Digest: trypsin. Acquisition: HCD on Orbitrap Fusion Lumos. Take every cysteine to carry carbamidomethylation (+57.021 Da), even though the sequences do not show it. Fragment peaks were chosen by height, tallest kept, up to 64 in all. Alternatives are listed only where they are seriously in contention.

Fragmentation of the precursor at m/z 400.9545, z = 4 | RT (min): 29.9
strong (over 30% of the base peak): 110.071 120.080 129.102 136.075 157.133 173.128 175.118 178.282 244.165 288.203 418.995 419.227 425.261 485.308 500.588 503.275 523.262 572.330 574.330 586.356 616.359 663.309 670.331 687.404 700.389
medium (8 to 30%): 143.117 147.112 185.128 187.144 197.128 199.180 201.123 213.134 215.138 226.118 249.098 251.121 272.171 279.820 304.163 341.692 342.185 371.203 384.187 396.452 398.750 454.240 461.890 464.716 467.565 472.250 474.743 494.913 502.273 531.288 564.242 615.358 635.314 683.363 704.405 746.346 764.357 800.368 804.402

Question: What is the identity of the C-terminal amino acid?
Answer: It is arginine (R).

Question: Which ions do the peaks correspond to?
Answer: y1 (175.118); y2 (288.203); y3 (425.261); y3++ (213.134); y4 (572.330); y5 (700.389); y6++ (419.227); y6+++ (279.820); y10+++ (467.565); y11+++ (500.588); b2 (201.123); b4 (472.250); b5 (635.314); b6 (764.357); y5-NH3 (683.363); y5-NH3++ (342.185); y7-H2O++ (474.743); b4-H2O (454.240); b6-H2O (746.346); a2 (173.128); precursor-H2O++++ (396.452); int VRD (371.203); int RDYE (564.242); H immonium (110.071); F immonium (120.080); Y immonium (136.075)

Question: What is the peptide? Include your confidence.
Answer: TVRDYEHQFHLR
Posterior probability: 99%

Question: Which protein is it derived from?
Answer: Rab GTPase-binding effector protein 1 (RABEP1, Q15276), residues 124 to 135.

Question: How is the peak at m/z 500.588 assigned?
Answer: Ion y11+++ is the peak at m/z 500.588: the last 11 residues (VRDYEHQFHLR), charge 3+.